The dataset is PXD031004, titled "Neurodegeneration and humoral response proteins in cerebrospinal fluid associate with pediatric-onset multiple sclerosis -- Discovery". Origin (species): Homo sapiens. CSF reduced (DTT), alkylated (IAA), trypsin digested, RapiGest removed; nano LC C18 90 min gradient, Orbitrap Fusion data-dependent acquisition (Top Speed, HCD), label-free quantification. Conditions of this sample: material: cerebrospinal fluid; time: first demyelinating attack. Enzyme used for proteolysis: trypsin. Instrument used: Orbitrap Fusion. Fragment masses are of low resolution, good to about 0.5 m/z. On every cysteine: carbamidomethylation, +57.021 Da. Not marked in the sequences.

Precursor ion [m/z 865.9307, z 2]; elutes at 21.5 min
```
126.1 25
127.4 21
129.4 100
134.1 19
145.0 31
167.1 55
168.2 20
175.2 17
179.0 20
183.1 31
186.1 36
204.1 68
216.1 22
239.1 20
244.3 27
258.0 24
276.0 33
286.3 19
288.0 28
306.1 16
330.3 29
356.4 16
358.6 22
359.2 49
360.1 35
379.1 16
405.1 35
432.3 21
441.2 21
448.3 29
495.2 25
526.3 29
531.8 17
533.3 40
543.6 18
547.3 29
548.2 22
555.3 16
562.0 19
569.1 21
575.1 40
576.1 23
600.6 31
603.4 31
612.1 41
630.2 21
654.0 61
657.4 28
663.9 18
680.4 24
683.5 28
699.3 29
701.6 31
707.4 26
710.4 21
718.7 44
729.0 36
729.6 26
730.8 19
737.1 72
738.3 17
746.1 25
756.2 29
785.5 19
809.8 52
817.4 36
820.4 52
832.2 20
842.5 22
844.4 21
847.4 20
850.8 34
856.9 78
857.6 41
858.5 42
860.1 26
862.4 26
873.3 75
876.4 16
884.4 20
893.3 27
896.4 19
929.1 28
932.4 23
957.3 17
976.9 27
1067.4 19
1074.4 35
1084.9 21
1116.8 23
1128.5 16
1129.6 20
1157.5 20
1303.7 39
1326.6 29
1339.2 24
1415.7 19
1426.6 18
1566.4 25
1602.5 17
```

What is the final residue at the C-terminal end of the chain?
Lysine, K.

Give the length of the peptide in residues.
Its length is 18 residues.

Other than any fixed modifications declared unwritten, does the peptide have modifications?
Negative.

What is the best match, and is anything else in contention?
{"KGSGVGEQDGGLIGAEEK": "99%"}

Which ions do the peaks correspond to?
276.0: y(2), 405.1: y(3), 533.3: y(5), 873.3: y(9), 701.6: y(14) 2+, 1602.5: y(17), 186.1: b(2), 330.3: b(4), 858.5: b(9), 1326.6: b(15), 1067.4: b(12)-H2O, 856.9: precursor-H2O 2+